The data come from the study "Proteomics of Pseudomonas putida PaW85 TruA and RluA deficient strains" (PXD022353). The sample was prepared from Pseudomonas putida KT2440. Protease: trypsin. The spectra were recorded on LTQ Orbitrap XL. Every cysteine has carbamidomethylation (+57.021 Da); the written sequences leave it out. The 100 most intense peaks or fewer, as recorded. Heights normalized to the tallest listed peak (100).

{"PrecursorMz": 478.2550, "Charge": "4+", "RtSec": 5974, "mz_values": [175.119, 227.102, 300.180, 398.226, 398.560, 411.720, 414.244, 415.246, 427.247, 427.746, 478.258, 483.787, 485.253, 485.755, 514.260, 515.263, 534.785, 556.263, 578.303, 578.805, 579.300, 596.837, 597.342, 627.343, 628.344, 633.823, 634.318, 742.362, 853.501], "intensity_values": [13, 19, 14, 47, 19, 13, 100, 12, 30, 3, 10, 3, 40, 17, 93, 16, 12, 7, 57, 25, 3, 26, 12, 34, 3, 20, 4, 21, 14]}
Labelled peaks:
ion	m/z
y1 +R	175.119
y4 +PAA	414.244
y7^2+ +HRD	411.720
y8^2+ +F	485.253
y9^2+ +V	534.785
y10^2+ +S	578.303
b4	514.260
b5 +I	627.343
y11-17^2+	633.823
FHRD internal	556.263
y4 iso1	415.246
y8^2+ iso1	485.755
b4 iso1	515.263
y10^2+ iso1	578.805
b5 iso1	628.344
Proposed peptides: {"LREDIQSVFHRDPAAR": 0.99}
Mass error: -0.5 ppm
Explained intensity: 67%
Bonds covered: 8 of 15
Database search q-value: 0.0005
From protein: serine O-acetyltransferase (cysE, Q88PL0)
Organism: Pseudomonas putida
Precursor neutral mass: 1908.991 Da